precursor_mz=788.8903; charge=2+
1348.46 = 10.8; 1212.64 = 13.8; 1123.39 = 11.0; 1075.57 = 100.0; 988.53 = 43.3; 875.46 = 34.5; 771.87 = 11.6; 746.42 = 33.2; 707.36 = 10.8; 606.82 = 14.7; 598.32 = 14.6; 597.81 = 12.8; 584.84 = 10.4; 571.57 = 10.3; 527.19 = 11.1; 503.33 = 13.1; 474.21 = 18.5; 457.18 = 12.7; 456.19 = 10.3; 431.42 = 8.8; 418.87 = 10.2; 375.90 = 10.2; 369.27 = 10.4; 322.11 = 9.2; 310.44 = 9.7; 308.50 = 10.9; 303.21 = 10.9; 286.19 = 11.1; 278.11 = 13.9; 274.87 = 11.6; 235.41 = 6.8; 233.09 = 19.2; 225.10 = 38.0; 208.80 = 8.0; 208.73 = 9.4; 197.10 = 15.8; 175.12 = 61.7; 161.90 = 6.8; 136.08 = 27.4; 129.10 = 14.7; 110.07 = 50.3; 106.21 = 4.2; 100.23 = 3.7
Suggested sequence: YNSHSLENESIKR
Confidence: secure
Calculated mass: 1575.7641 Da
Precursor mass error: +1.2 ppm
Backbone bonds with an ion: 10 of 12
Measured neutral mass: 1575.766 Da
Order not fixed by the main ion series: N8-E9, S10-I11
Fragment ions: 110.07 -> imm(H) | 136.08 -> imm(Y) | 175.12 -> y(1)+ | 197.10 -> int(SH-CO) | 225.10 -> int(SH) | 278.11 -> b(2)+ | 286.19 -> y(2)-NH3+ | 303.21 -> y(2)+ | 503.33 -> y(4)+ | 597.81 -> y(10)-H2O++ | 598.32 -> y(10)-NH3++ | 606.82 -> y(10)++ | 707.36 -> y(12)++ | 746.42 -> y(6)+ | 875.46 -> y(7)+ | 988.53 -> y(8)+ | 1075.57 -> y(9)+ | 1212.64 -> y(10)+

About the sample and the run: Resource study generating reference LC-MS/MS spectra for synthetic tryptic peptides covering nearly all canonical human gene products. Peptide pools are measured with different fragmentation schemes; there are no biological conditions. Sample details: run type: standard. The technique used to fragment the peptides was HCD. No biological sample was used; the peptides were synthesised.